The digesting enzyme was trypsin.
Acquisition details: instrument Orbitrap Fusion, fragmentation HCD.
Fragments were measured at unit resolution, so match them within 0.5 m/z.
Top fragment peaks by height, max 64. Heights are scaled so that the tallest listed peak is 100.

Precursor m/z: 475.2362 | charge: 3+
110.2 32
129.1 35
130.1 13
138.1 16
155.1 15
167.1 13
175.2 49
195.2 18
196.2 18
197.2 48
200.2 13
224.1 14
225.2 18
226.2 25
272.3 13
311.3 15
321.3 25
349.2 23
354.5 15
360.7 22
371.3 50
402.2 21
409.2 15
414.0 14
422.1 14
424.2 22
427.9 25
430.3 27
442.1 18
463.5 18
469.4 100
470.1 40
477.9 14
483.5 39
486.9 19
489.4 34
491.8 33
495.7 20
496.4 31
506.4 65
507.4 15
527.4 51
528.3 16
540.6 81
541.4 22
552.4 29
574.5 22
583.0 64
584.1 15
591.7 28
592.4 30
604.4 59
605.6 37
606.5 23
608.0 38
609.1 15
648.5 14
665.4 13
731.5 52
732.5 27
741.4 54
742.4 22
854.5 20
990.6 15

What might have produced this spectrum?
QLEAQLHDANER
Chance of being right: 99%
Not ruled out: none

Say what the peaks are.
110.2 [imm(H)] | 175.2 [y1] | 225.2 [b2-NH3] | 371.3 [b3 or y6++] | 427.9 [y7++] | 469.4 [p-H2O+++] | 489.4 [y4] | 491.8 [y8++] | 527.4 [y9++] | 604.4 [y5] | 648.5 [y11++] | 665.4 [b6-H2O] | 741.4 [y6] | 742.4 [y6 isotope] | 854.5 [y7]

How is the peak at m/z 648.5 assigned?
The peak at m/z 648.5 comes from y11++, that is, the last 11 residues (LEAQLHDANER), charge 2+.

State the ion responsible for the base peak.
Peak m/z 469.4 -> p-H2O+++: the whole peptide after loss of water.

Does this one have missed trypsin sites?
No site was missed.

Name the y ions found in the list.
y1, y4, y5, y6, y7, y8, y9 and y11.